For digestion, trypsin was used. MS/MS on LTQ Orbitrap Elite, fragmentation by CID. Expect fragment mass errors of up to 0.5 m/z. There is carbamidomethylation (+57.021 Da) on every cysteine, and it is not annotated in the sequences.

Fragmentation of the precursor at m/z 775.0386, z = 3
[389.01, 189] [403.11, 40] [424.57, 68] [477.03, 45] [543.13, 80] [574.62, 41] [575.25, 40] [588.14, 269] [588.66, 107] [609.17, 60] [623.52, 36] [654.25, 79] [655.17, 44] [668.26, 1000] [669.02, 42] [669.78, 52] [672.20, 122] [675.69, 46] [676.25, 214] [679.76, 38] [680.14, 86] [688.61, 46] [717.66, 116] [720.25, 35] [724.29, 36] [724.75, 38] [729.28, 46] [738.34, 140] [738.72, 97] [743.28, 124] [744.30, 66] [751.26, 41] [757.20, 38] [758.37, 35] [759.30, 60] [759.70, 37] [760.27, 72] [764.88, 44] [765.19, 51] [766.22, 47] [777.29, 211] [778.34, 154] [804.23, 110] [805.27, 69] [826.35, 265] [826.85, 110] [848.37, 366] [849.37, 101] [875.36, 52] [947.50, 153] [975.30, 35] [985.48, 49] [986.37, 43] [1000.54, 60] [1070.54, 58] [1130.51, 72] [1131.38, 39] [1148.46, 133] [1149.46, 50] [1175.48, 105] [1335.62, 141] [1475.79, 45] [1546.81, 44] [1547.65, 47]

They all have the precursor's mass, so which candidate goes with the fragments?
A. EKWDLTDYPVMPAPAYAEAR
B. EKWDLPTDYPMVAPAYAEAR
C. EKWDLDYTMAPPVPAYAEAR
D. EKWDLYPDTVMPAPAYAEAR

B; EKWDLPTDYPMVAPAYAEAR. In terms of matched b and y ions, the counts are 16 for A, 22 for B, 11 for C and 16 for D.

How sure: almost certain, 99%
Assigned peaks: 389.01 [y7++], 588.14 [y11++], 609.17 [y5], 654.25 [b5-H2O], 669.78 [y12++], 672.20 [b5], 679.76 [b11-H2O++], 729.28 [b12-H2O++], 738.34 [b12++], 751.26 [b6-H2O], 759.30 [y7-H2O], 760.27 [y7-NH3], 764.88 [b13-H2O++], 777.29 [y7], 826.35 [y15++], 848.37 [y8], 849.37 [y8 13C], 947.50 [y9], 985.48 [b8], 1130.51 [b9-H2O], 1148.46 [b9], 1149.46 [b9 13C], 1175.48 [y11]